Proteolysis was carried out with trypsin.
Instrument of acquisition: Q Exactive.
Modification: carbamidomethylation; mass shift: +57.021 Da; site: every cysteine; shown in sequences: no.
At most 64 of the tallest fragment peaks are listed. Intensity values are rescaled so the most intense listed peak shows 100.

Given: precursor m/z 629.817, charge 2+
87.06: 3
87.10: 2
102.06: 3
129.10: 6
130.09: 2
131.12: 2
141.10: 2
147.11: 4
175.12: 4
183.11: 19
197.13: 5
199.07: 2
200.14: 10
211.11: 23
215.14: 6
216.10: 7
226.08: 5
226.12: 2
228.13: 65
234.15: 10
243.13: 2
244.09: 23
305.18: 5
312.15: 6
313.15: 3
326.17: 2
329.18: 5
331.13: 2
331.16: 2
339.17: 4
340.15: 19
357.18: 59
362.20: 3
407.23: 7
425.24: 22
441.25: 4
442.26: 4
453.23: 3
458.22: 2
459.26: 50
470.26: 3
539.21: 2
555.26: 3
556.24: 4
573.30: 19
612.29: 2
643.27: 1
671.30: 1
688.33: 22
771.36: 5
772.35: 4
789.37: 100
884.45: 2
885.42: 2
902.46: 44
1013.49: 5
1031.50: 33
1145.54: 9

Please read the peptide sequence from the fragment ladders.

Precursor m/z 629.817, charge 2+, neutral mass 1257.619 Da.

The y series is read from the C-terminus and starts from water plus a proton (19.018):
y1 147.11: +128.09 = K
y2 234.15: +87.04 = S
y3 305.18: +71.03 = A
y4 362.20: +57.02 = G
y5 459.26: +97.06 = P
y6 573.30: +114.04 = N
y7 688.33: +115.03 = D
y8 789.37: +101.04 = T
y9 902.46: +113.09 = L/I
y10 1031.50: +129.04 = E
y11 1145.54: +114.04 = N
End of the y ladder to MH+: 113.09 = L/I

b series, reading in from the N-terminus, initial value a proton (1.007):
b2 228.13: +227.12 = a gap that may be A + R, or L/I + N, or Q + V (this step gives no order)
b3 357.18: +129.05 = E
b4 470.26: +113.08 = L/I

LNEITDNPGASK, calculated mass 1257.620 Da, is the peptide that was matched. The ladders do not distinguish L from I.

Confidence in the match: 99%
Annotation: 147.11 y1 +K, 234.15 y2 +S, 305.18 y3 +A, 362.20 y4 +G, 459.26 y5 +P, 573.30 y6 +N, 688.33 y7 +D, 789.37 y8 +T, 902.46 y9 +I, 1031.50 y10 +E, 1145.54 y11 +N, 228.13 b2 +LN, 357.18 b3 +E, 470.26 b4 +I, 129.10 y1-H2O, 130.09 y1-NH3, 441.25 y5-H2O, 671.30 y7-NH3, 771.36 y8-H2O, 772.35 y8-NH3, 884.45 y9-H2O, 885.42 y9-NH3, 1013.49 y10-H2O, 211.11 b2-NH3, 339.17 b3-H2O, 340.15 b3-NH3, 453.23 b4-NH3, 200.14 a2, 329.18 a3, 442.26 a4, 197.13 int. IT-H2O, 215.14 int. IT, 216.10 int. GAS, 226.08 int. NE-H2O, 226.12 int. PGA, 243.13 int. EI, 244.09 int. NE, 313.15 int. PGAS, 331.13 int. TDN, 458.22 int. NEIT, 87.06 immonium N, 102.06 immonium E